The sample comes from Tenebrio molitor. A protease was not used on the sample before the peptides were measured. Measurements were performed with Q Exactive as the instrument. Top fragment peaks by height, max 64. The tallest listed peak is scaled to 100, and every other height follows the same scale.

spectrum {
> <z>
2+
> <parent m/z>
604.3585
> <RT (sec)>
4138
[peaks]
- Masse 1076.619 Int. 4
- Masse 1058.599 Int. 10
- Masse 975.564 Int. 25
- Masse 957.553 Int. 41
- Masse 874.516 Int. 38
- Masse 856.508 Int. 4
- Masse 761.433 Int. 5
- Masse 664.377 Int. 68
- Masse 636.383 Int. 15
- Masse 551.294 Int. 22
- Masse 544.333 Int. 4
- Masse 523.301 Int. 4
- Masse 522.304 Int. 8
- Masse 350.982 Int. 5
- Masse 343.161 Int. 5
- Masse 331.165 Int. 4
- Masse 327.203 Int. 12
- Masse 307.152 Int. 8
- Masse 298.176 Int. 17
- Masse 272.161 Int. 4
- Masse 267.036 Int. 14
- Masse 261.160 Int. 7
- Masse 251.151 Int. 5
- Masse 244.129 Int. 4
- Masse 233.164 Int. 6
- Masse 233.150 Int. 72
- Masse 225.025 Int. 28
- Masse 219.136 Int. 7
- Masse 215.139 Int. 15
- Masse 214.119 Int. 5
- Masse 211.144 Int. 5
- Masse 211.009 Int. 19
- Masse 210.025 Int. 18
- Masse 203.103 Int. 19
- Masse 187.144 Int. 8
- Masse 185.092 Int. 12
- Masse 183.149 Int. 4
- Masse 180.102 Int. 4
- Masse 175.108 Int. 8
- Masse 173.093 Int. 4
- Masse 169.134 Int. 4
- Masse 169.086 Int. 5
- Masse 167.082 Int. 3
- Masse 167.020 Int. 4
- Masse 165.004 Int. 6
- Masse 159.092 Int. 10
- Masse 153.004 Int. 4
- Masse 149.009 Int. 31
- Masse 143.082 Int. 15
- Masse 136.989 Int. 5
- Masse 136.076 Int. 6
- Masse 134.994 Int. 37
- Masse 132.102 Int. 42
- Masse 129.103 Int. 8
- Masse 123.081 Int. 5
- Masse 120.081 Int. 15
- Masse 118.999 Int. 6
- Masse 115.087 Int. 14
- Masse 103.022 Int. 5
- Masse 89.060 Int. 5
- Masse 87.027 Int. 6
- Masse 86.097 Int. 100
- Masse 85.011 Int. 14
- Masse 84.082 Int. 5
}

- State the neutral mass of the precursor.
  1206.702 Da, found by subtracting 1.00728 from the m/z and multiplying the difference by 2.

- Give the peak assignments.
  132.102: y1, 233.150: y2, 544.333: y5, 143.082: b2, 244.129: b3, 551.294: b6, 664.377: b7, 761.433: b8, 874.516: b9, 975.564: b10, 1076.619: b11, 215.139: y2-18, 856.508: b9-18, 957.553: b10-18, 1058.599: b11-18, 115.087: a2, 523.301: a6, 636.383: a7, 173.093: internal AT, 175.108: internal TT-28, 183.149: internal LP-28, 185.092: internal TT-18, 203.103: internal TT, 211.144: internal LP, 251.151: internal LH, 272.161: internal TGL, 86.097: immonium L/I

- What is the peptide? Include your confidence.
  AATGLHLPLTTL (0.99)

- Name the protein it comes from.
  Short/branched chain specific acyl-CoA dehydrogenase, mitochondrial (GEV33_007021, A0A8J6HBH8), residues 37 to 48.

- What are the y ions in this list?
  y1, y2 and y5.

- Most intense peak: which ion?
  m/z 86.097: immonium L/I, the immonium ion of leucine or isoleucine.